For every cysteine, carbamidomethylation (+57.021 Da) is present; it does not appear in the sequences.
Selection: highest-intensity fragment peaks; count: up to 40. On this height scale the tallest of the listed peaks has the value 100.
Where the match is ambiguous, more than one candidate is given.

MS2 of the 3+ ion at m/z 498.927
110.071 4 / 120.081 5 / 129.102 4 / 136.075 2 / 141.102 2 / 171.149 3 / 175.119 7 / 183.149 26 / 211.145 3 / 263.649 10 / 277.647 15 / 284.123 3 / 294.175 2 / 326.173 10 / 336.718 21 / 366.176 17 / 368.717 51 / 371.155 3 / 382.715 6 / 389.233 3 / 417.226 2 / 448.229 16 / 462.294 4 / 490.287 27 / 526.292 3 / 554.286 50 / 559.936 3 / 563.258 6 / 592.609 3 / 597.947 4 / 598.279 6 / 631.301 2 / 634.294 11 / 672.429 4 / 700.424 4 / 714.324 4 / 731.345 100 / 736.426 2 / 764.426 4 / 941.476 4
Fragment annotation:
ion	m/z
y1 +R	175.119
y3 +SW	448.229
y4 +D	563.258
y5 +A	634.294
y6 +P	731.345
y6++	366.176
y8 +PI	941.476
b3 +RM[+15.9949]I	417.226
b4 +H	554.286
b4++	277.647
b5++ +P	326.173
b6 +I	764.426
b6++	382.715
y6-NH3	714.324
b4-CH4SO	490.287
b6-CH4SO	700.424
a3	389.233
a4	526.292
a6	736.426
int PI-CO	183.149
int PI	211.145
int PAD	284.123
int PADS	371.155
imm H	110.071
Suggested sequence: RM[+15.9949]IHPIPADSWR
P(correct): 0.99
Molecular formula: C66H103N21O17S | Calculated monoisotopic mass: 1493.7562 Da | Intensity explained: 72% | Precursor neutral mass: 1493.759 Da

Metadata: The sample was obtained from Homo sapiens. Tandem mass spectra were obtained by HCD.